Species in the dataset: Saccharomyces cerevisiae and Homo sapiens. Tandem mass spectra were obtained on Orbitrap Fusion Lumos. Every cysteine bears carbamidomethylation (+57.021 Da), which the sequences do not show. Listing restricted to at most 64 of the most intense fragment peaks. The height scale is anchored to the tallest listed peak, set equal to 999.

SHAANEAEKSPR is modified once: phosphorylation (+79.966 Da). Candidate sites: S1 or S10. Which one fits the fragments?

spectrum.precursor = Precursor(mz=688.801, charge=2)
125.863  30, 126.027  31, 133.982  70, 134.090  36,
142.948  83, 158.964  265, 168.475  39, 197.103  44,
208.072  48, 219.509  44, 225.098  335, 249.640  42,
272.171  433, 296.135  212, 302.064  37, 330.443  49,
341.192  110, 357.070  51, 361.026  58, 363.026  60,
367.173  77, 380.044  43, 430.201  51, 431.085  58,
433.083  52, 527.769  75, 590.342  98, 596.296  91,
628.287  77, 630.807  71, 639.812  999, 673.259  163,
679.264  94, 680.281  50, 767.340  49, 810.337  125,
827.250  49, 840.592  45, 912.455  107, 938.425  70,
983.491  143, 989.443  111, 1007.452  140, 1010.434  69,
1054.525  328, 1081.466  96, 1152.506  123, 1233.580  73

The evidence from b2 at 225.098, b3 at 296.135 and b8 at 810.337 fits S10 and not S1. The peptide is SHAANEAEKS[Phospho]PR; the site is S10.

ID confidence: confident
Peak annotations:
a2	197.103
b2	225.098
y2	272.171
b3	296.135
y3-H3PO4	341.192
b4	367.173
y10-H3PO4^2+	527.769
y11-H3PO4^2+	596.296
prec-H3PO4^2+	639.812
prec-NH3^2+	680.281
y6	767.340
b8	810.337
y8-H3PO4	912.455
b9	938.425
y9-H3PO4	983.491
b10-H3PO4	1007.452
y8	1010.434
y10-H3PO4	1054.525
y9	1081.466
y10	1152.506